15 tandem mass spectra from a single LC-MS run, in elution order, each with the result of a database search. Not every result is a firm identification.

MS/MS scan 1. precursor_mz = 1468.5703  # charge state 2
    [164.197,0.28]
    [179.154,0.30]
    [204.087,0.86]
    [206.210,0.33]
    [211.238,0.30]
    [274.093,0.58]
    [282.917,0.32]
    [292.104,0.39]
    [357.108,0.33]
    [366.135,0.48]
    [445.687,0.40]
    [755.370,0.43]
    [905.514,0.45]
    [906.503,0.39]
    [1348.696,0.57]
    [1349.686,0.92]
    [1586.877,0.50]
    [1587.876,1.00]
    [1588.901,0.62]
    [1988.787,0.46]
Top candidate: no reliable match

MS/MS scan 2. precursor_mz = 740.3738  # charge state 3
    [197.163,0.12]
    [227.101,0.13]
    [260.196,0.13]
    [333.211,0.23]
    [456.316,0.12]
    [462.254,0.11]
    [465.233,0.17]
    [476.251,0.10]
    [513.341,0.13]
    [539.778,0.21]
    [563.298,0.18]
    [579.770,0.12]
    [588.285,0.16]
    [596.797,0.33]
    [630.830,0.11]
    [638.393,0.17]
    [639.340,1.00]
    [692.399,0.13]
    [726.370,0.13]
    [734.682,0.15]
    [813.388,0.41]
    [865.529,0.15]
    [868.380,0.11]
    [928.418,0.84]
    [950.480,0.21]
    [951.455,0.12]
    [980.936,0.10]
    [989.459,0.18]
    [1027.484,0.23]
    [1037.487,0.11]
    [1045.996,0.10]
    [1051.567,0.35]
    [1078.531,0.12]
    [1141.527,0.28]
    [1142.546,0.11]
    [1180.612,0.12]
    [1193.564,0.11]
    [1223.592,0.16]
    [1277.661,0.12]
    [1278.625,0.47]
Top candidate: unknown

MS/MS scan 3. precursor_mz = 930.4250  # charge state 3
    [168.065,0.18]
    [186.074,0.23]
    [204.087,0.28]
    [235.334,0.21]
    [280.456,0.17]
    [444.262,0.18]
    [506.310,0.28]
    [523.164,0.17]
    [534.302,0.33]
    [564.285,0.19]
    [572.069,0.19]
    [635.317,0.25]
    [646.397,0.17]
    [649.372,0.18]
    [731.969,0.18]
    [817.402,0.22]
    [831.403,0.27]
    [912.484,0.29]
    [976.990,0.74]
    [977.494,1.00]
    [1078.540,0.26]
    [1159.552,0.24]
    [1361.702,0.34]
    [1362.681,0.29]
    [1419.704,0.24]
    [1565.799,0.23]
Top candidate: no confident match

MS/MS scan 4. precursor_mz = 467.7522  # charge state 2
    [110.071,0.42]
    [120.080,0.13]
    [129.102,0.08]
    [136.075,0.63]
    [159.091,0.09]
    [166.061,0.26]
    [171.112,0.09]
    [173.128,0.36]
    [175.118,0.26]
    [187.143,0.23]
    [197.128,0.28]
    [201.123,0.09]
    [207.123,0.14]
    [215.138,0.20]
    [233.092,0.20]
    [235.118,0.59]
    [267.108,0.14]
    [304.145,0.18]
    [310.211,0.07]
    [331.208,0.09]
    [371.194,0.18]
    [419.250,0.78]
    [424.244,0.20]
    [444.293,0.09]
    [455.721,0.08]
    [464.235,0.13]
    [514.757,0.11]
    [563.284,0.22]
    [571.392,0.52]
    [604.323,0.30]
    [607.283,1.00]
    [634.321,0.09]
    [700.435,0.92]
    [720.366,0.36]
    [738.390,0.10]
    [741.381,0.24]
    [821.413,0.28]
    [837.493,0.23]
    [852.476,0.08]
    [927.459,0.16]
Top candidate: ITLPGRDY - moderate, 65%; alternatively something else - very weak, 35%
Matched peaks:
    [110.071,0.42] (none)
    [120.080,0.13] (none)
    [129.102,0.08] (none)
    [136.075,0.63] (Imm-Y)
    [159.091,0.09] (none)
    [166.061,0.26] (none)
    [171.112,0.09] (none)
    [173.128,0.36] (none)
    [175.118,0.26] (none)
    [187.143,0.23] (a(2))
    [197.128,0.28] (b(2)-H2O)
    [201.123,0.09] (none)
    [207.123,0.14] (none)
    [215.138,0.20] (b(2))
    [233.092,0.20] (none)
    [235.118,0.59] (none)
    [267.108,0.14] (none)
    [304.145,0.18] (y(5)(2+))
    [310.211,0.07] (b(3)-H2O)
    [331.208,0.09] (none)
    [371.194,0.18] (none)
    [419.250,0.78] (none)
    [424.244,0.20] (none)
    [444.293,0.09] (none)
    [455.721,0.08] (none)
    [464.235,0.13] (none)
    [514.757,0.11] (none)
    [563.284,0.22] (none)
    [571.392,0.52] (none)
    [604.323,0.30] (none)
    [607.283,1.00] (y(5))
    [634.321,0.09] (none)
    [700.435,0.92] (none)
    [720.366,0.36] (y(6))
    [738.390,0.10] (none)
    [741.381,0.24] (none)
    [821.413,0.28] (y(7))
    [837.493,0.23] (none)
    [852.476,0.08] (none)
    [927.459,0.16] (none)
Likely also present: YNPTWHC(cam)IVGR (3+), giving y(1) 175.12, y(3) 331.21, y(4) 444.29, y(5) 604.32, y(6) 741.38, y(7) 927.46

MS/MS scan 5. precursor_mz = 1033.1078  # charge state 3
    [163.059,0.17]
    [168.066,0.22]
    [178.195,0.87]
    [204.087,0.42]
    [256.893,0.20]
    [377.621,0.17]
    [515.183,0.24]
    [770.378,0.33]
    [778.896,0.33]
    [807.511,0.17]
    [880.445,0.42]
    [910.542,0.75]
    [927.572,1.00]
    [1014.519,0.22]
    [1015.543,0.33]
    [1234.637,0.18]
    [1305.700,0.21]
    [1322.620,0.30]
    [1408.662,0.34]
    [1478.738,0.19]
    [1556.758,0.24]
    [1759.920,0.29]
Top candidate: none found

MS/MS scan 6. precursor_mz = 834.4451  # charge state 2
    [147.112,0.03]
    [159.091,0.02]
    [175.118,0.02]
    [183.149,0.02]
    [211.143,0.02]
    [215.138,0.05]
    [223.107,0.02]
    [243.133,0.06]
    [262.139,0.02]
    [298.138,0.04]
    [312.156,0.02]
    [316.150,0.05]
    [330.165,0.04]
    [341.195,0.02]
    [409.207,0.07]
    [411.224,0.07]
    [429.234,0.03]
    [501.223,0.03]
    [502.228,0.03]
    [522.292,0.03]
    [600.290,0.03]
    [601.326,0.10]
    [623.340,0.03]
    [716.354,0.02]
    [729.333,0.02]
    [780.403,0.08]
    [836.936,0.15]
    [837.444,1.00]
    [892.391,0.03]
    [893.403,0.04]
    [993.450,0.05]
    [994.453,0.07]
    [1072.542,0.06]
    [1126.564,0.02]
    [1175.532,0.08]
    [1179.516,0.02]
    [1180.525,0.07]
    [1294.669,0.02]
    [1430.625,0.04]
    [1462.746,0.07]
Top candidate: unknown

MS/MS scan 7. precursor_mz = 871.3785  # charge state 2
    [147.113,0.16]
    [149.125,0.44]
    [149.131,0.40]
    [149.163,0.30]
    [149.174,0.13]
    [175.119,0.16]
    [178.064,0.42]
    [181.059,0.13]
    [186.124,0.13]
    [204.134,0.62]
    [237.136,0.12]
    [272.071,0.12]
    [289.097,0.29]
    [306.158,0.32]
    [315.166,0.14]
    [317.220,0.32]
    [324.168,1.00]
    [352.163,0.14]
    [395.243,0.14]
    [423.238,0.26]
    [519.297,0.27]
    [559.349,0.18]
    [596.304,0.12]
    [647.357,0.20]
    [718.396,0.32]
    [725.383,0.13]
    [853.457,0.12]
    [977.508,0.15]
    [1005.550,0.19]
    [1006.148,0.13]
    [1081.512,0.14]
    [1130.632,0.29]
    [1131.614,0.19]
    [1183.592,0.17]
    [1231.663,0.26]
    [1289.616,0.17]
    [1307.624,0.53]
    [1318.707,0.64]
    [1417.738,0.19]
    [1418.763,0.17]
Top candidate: no peptide assigned

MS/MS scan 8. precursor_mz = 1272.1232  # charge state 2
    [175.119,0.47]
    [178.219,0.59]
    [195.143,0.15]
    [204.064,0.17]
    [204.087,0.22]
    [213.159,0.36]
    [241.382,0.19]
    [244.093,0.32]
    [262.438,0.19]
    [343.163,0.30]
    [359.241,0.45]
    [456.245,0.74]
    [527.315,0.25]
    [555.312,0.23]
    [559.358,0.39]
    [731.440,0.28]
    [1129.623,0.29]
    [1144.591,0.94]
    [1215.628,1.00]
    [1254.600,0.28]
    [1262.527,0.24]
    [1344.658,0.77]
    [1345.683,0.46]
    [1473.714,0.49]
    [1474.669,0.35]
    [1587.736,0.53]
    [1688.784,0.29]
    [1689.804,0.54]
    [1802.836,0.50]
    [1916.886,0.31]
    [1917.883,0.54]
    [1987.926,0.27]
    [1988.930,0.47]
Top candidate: no peptide assigned

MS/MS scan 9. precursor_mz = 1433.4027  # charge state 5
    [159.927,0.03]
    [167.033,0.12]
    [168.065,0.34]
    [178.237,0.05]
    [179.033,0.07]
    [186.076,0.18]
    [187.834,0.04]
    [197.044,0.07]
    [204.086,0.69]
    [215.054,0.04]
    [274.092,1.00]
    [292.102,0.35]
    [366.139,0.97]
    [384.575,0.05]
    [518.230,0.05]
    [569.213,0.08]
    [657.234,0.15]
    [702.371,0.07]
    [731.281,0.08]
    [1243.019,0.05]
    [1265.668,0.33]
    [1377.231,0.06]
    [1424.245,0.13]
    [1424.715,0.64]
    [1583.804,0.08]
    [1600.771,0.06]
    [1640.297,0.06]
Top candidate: not identified

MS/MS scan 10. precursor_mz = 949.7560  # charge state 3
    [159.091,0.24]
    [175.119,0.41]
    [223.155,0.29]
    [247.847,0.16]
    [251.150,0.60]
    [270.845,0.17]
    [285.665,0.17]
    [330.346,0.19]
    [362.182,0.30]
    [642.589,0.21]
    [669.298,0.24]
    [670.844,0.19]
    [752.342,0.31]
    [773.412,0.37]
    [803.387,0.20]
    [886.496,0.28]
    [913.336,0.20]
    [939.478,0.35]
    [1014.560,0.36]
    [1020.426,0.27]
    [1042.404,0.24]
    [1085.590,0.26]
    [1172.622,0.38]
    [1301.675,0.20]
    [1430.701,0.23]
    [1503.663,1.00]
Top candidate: unassigned
Part of the spectrum fits: HLESSDEDEKMDEESAQIEEVLQR (3+), giving y(1) 175.12, b(2) 251.15, y(6) 773.41, y(7) 886.50, y(8) 1014.56, y(9) 1085.59, y(10) 1172.62, y(11) 1301.68

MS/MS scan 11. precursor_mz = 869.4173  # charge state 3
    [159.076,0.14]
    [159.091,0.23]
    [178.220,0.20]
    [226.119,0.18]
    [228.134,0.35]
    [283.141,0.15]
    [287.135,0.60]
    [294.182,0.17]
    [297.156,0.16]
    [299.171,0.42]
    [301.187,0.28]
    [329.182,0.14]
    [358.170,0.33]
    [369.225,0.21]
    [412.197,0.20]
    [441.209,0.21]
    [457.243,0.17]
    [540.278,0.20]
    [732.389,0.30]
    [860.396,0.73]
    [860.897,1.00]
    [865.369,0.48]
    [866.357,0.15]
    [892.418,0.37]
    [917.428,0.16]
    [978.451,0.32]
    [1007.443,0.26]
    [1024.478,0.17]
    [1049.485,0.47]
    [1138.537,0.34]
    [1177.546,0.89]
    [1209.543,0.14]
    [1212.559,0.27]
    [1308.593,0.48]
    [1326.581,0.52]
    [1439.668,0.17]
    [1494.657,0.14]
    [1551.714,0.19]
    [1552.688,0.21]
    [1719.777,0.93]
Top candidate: unassigned

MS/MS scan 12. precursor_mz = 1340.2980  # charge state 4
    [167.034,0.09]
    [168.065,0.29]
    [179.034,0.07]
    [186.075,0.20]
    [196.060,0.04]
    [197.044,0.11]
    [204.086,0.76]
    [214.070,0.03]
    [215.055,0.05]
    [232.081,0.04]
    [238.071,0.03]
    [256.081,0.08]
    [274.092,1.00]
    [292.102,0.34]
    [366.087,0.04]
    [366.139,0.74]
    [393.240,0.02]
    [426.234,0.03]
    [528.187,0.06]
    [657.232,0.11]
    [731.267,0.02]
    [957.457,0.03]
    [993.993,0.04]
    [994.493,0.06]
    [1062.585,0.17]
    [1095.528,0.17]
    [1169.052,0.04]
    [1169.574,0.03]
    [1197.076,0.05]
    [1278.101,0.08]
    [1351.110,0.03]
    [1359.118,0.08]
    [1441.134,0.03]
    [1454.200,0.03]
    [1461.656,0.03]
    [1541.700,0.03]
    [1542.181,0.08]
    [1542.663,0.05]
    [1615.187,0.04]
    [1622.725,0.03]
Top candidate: not identified

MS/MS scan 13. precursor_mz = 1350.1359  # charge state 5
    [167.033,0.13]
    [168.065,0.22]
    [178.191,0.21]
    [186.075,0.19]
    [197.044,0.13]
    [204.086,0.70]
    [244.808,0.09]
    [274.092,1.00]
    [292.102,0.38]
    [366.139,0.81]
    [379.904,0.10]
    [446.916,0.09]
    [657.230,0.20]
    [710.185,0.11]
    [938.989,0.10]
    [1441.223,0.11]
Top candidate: no peptide assigned

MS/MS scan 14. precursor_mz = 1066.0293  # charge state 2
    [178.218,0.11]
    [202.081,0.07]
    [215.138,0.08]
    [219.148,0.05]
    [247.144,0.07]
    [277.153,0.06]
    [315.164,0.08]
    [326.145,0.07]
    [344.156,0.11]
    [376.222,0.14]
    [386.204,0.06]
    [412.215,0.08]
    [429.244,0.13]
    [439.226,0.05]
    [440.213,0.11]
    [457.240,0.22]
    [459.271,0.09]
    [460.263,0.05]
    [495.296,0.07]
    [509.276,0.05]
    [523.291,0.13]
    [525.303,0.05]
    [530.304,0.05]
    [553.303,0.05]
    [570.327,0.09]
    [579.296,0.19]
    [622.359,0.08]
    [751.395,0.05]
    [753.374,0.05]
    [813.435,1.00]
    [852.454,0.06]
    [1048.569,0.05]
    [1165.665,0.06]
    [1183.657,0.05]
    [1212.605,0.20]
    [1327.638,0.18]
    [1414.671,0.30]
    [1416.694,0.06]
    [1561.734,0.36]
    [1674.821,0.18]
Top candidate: unassigned

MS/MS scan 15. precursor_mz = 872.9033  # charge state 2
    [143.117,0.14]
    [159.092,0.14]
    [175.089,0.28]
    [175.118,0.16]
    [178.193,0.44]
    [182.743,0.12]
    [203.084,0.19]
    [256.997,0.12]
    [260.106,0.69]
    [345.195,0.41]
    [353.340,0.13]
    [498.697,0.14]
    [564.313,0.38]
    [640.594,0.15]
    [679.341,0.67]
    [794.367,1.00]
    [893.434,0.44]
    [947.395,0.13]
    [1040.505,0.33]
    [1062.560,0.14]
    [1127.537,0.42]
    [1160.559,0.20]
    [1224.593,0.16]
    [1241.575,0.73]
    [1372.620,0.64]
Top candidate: unknown

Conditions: Sample species: Homo sapiens. Protein digestion was performed with trypsin. The mass spectrometer used for acquisition was Orbitrap Fusion Lumos.